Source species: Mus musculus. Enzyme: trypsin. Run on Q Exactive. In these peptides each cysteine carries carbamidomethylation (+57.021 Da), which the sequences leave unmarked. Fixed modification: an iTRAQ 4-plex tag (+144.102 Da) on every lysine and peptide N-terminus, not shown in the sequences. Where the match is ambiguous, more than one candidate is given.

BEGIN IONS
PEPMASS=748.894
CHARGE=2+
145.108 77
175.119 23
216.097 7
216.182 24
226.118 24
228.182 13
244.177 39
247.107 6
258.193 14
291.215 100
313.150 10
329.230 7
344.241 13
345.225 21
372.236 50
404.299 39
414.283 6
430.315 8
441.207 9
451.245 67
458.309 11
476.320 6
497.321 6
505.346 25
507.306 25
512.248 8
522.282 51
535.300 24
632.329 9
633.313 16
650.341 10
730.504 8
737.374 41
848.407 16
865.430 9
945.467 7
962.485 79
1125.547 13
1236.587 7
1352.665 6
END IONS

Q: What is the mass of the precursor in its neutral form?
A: By the relation M = (m/z − 1.00728) × 2, M is 1495.773 Da.

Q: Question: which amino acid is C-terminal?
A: The residue is lysine (K).

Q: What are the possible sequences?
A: VQYPQSQACK [near certain, 99%]

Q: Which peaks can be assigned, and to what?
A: 145.108 tag ion, 216.097 internal QS, 216.182 a1, 226.118 internal PQ, 244.177 b1, 291.215 y1, 313.150 internal PQS, 344.241 a2, 372.236 b2, 441.207 internal PQSQ, 451.245 y2, 507.306 a3, 512.248 internal PQSQA, 522.282 y3, 535.300 b3, 632.329 y4-18, 633.313 y4-17, 650.341 y4, 737.374 y5, 848.407 y6-17, 865.430 y6, 962.485 y7, 1125.547 y8, 1236.587 y9-17

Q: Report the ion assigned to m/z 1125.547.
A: At m/z 1125.547 the ion is y8, which denotes the last 8 residues (YPQSQACK), charge 1+.

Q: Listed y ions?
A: y1, y2, y3, y4, y5, y6, y7 and y8.

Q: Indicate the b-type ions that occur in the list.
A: b1, b2 and b3.

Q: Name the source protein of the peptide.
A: Cytoplasmic dynein 1 heavy chain 1 (Dync1h1, Q9JHU4), residues 623 to 632.